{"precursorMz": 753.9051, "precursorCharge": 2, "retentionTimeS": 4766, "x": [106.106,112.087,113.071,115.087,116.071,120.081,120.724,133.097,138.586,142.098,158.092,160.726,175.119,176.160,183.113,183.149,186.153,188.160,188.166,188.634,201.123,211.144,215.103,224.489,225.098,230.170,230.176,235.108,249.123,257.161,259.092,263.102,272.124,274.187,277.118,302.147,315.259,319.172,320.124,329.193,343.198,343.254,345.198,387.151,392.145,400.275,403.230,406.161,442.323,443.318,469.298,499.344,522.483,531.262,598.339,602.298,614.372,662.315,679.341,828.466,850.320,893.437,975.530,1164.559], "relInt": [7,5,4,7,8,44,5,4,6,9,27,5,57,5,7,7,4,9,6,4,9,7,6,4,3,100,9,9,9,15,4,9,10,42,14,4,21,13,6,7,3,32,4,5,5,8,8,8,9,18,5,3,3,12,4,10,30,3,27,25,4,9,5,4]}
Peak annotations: immonium R-NH3 = 112.09 | immonium F = 120.08 | y1-NH3 = 158.09 | y1 = 175.12 | internal DV = 215.10 | whole tag = 230.17 | internal DF-CO = 235.11 | internal FE-CO = 249.12 | y2-NH3 = 257.16 | internal EE = 259.09 | internal DF = 263.10 | internal VGD = 272.12 | y2 = 274.19 | internal FE = 277.12 | a1 = 315.26 | b1 = 343.25 | internal GDVD = 387.15 | internal DFE = 392.15 | y3 = 403.23 | internal FEE = 406.16 | b2 = 442.32 | b3 = 499.34 | b4 = 614.37 | y5-NH3 = 662.32 | y5 = 679.34 | b6 = 828.47 | y7 = 893.44 | b7 = 975.53 | y10 = 1164.56
Suggested sequence: (tmt)-LVGDVDFEEVR (confidence 99%)
PTMs: a TMT 6/10/11-plex tag on the N-terminus | Elemental formula: C64[13C]4H108N15[15N]O22 | Monoisotopic mass: 1505.7929 Da | Mass error: +1.8 ppm | Explained intensity: 70% | Cleavages seen: 9 of 10 | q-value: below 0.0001 | Precursor neutral mass: 1505.796 Da | Order not shown by the fragments: V5-D6

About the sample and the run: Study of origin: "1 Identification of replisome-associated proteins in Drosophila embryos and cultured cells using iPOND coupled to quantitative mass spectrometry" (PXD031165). Organism(s): Drosophila melanogaster. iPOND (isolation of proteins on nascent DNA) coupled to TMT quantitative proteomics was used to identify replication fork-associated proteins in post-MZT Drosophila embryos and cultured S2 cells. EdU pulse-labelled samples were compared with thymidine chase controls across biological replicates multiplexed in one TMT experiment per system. EdU pulse (about 10 min) or thymidine chase (30 min), formaldehyde fixation, click biotinylation, streptavidin capture; trypsin digestion, TMT10plex labelling, MudPIT LC-MS/MS on Exploris 480 (embryos) or Q Exactive HF (S2 cells), Proteome Discoverer search results. Experimental condition: material: whole embryos; time: 3-5 h after egg laying (post-MZT); extract: iPOND streptavidin pull-down of EdU-labelled nascent chromatin; multiplexed conditions: EdU pulse and thymidine chase replicates. Digestion of the proteins employed trypsin. Fragmentation: HCD.